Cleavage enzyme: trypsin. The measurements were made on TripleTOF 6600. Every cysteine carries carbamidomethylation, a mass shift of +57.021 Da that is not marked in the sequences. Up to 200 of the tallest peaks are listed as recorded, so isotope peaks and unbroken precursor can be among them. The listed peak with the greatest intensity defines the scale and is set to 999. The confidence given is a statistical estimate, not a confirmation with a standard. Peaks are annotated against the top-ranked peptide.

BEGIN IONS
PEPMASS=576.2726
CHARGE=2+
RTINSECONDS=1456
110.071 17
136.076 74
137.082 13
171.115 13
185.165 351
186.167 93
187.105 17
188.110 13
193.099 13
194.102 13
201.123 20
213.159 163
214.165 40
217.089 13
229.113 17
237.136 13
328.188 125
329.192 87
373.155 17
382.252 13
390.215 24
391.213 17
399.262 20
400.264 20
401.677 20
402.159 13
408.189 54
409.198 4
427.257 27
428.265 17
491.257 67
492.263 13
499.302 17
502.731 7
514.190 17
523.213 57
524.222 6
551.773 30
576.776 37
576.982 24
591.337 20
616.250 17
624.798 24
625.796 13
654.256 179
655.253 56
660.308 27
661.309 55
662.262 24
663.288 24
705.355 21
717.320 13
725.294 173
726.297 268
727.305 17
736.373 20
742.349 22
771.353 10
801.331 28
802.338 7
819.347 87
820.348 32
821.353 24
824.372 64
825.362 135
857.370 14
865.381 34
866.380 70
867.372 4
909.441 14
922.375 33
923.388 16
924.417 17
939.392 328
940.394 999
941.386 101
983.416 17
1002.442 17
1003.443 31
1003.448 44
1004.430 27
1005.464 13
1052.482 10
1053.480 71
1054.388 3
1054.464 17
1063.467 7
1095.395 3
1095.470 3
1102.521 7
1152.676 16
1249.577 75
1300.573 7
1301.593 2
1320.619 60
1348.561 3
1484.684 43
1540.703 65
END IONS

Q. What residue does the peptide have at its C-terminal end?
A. Lysine (K).

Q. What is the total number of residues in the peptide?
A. It contains 10 residues.

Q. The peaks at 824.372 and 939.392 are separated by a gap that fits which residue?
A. They sit 115.020 apart, and that matches aspartate (D) (residue mass 115.027).

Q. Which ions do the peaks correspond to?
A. y3 +TCK = 408.19, y4 +D = 523.21, y5 +M = 654.26, y6 +A = 725.29, y7 +V = 824.37, y8 +D = 939.39, y9 +I = 1052.48, b2 +VI = 213.16, b3 +D = 328.19, b4 +V = 427.26, y8-NH3 = 922.38, a2 = 185.17, a4 = 399.26, a2 isotope = 186.17, b2 isotope = 214.17

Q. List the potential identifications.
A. VIDVAMDTCK
Match confidence: 99%
Could also be: none found
Probable co-eluting peptide: KSNSEDTGYAFVHCDVTGTGR (4+), giving y5 = 491.26, y7 = 705.36, b8 = 819.35, y8 = 865.38, y9 = 1002.44